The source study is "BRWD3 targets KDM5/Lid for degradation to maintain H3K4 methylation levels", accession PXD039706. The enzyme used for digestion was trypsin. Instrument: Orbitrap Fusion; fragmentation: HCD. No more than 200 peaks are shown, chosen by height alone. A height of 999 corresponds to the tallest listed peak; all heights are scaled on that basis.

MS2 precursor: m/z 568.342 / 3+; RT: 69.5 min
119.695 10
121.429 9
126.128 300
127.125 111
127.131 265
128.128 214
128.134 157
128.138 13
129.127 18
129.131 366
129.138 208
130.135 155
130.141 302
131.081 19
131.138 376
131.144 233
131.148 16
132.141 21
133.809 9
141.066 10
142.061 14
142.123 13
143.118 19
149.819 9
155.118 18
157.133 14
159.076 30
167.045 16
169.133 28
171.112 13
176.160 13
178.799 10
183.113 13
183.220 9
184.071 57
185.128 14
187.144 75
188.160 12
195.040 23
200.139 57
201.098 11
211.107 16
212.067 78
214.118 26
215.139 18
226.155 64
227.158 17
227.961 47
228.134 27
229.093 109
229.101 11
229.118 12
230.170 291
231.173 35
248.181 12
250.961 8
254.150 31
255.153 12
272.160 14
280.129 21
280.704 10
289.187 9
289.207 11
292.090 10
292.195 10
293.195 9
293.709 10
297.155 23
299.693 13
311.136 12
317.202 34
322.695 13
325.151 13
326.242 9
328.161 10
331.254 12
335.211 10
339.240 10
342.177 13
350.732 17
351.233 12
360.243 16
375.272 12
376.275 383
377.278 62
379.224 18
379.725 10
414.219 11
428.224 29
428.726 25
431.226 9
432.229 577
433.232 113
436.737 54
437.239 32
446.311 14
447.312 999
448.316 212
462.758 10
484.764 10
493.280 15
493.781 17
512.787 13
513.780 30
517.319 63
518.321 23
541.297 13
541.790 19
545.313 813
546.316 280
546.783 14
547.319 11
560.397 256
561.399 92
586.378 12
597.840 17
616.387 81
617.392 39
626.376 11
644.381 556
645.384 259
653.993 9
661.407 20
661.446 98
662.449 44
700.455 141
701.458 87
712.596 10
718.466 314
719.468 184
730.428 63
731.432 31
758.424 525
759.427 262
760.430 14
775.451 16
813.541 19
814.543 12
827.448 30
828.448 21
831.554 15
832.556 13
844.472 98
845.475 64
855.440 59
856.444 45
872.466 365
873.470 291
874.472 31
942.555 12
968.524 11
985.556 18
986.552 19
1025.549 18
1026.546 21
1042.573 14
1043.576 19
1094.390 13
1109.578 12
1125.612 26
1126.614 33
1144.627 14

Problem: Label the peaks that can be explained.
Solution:
- 376.275: y1
- 447.312: y2
- 560.397: y3
- 280.704: y3(2+)
- 661.446: y4
- 718.466: y5
- 831.554: y6
- 317.202: b1
- 432.229: b2
- 545.313: b3
- 644.381: b4
- 758.424: b5
- 872.466: b6
- 985.556: b7
- 1042.573: b8
- 700.455: y5-H2O
- 350.732: y5-H2O(2+)
- 813.541: y6-H2O
- 414.219: b2-H2O
- 626.376: b4-H2O
- 855.440: b6-NH3
- 968.524: b7-NH3
- 1025.549: b8-NH3
- 1125.612: b9-H2O
- 289.207: a1
- 517.319: a3
- 616.387: a4
- 730.428: a5
- 844.472: a6
- 131.081: internal-GT-CO
- 141.066: internal-GT-H2O
- 143.118: internal-LG-CO
- 157.133: internal-IA-CO
- 159.076: internal-GT
- 171.112: internal-LG
- 185.128: internal-IA
- 187.144: internal-TI-CO
- 200.139: internal-NL-CO
- 201.098: internal-NN-CO
- 214.118: internal-VN
- 215.139: internal-TI
- 228.134: internal-NL
- 229.093: internal-NN
- 229.118: internal-DL
- 254.150: internal-LGT-H2O
- 272.160: internal-LGT
- 328.161: internal-VNN
- 342.177: internal-NNL
- 230.170: whole tag
- 126.128: reporter ion
- 127.125: reporter ion
- 127.131: reporter ion
- 128.128: reporter ion
- 128.134: reporter ion
- 128.138: reporter ion
- 129.127: reporter ion
- 129.131: reporter ion
- 129.138: reporter ion
- 130.135: reporter ion
- 130.141: reporter ion
- 131.138: reporter ion
- 131.144: reporter ion
- 131.148: reporter ion
- 132.141: reporter ion iso1
- 231.173: whole tag iso1
- 255.153: internal-LGT-H2O iso1
- 351.233: y5-H2O(2+) iso1
- 377.278: y1 iso1
- 433.232: b2 iso1
- 448.316: y2 iso1
- 518.321: a3 iso1
- 546.316: b3 iso1
- 547.319: b3 iso2
- 561.399: y3 iso1
- 617.392: a4 iso1
- 645.384: b4 iso1
- 662.449: y4 iso1
- 701.458: y5-H2O iso1
- 719.468: y5 iso1
- 731.432: a5 iso1
- 759.427: b5 iso1
- 760.430: b5 iso2
- 814.543: y6-H2O iso1
- 832.556: y6 iso1
- 845.475: a6 iso1
- 856.444: b6-NH3 iso1
- 873.470: b6 iso1
- 874.472: b6 iso2
- 986.552: b7 iso1
- 1026.546: b8-NH3 iso1
- 1126.614: b9-H2O iso1

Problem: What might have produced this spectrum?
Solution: [TMT6plex]-SDLVNNLGTIAK[TMT6plex]
Match probability: 99%

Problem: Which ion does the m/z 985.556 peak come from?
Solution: What appears at m/z 985.556 is b7, namely the first 7 residues (SDLVNNL), charge 1+.